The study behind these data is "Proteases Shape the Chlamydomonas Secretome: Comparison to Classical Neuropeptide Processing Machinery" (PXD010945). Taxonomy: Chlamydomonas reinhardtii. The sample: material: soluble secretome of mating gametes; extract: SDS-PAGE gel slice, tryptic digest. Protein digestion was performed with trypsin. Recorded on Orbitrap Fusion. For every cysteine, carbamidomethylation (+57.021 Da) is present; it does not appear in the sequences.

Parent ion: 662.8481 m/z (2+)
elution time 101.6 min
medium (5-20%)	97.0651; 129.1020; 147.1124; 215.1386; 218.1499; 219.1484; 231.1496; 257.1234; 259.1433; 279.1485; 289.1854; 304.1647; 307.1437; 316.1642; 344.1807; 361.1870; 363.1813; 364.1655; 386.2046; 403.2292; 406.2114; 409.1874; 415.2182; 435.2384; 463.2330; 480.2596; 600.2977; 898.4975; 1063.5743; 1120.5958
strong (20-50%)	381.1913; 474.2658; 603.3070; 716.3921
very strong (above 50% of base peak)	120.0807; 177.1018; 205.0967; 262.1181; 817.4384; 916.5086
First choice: GFGFVTLEANAAK
Estimated confidence: very strong, 99%
Also possible: none in contention
Modifications: none; Chemical formula: C61H93N15O18; Calculated monoisotopic mass: 1323.6823 Da; Precursor mass error: -0.5 ppm; Explained intensity: 86%; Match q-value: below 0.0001; Neutral mass: 1323.682 Da; Stretches of unproven order: G1-F2
Peak annotations: y1 (147.1124); y2 (218.1499); y3 (289.1854); y4 (403.2292); y5 (474.2658); y6 (603.3070); y7 (716.3921); y8 (817.4384); y9 (916.5086); y10 (1063.5743); y11 (1120.5958); b2 (205.0967); b3 (262.1181); b4 (409.1874); y1-H2O (129.1020); y4-NH3 (386.2046); y9-H2O (898.4975); a2 (177.1018); a4 (381.1913); internal-TL (215.1386); internal-ANA (257.1234); internal-GFV (304.1647); internal-TLE (344.1807); internal-TLEA (415.2182); imm(F) (120.0807)